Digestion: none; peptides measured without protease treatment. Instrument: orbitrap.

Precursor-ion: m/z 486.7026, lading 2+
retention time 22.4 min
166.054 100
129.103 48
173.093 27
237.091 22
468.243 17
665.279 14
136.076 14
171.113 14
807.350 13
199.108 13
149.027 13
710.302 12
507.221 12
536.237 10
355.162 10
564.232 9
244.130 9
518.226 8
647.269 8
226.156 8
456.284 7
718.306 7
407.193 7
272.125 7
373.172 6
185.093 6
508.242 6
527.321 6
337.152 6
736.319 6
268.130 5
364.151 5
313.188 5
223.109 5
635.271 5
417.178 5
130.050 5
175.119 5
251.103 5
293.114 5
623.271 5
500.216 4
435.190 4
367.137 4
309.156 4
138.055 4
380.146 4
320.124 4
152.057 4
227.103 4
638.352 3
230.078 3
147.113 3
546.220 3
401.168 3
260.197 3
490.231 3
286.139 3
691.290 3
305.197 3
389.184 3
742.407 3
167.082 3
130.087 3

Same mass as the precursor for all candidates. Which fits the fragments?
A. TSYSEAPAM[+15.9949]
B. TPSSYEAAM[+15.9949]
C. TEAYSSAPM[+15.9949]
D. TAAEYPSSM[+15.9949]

Final answer: B, TPSSYEAAM[+15.9949].

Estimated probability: 99%
Ion assignments: Imm-Y (136.076), y1 (166.054), internal-PS-H2O (167.082), a2 (171.113), y2-CH4SO (173.093), internal-PS (185.093), b2 (199.108), internal-SY-CO (223.109), y2 (237.091), y3-CH4SO (244.130), internal-SY (251.103), b3-H2O (268.130), internal-PSS (272.125), b3 (286.139), internal-YE (293.114), b4-H2O (355.162), internal-YEA (364.151), b4 (373.172), internal-SYE (380.146), internal-PSSY (435.190), a5 (508.242), b5-H2O (518.226), b5 (536.237), internal-PSSYE (564.232), y6-CH4SO (623.271), internal-PSSYEA (635.271), b6-H2O (647.269), b6 (665.279), y7-CH4SO (710.302), b7-H2O (718.306), b7 (736.319), b8 (807.350)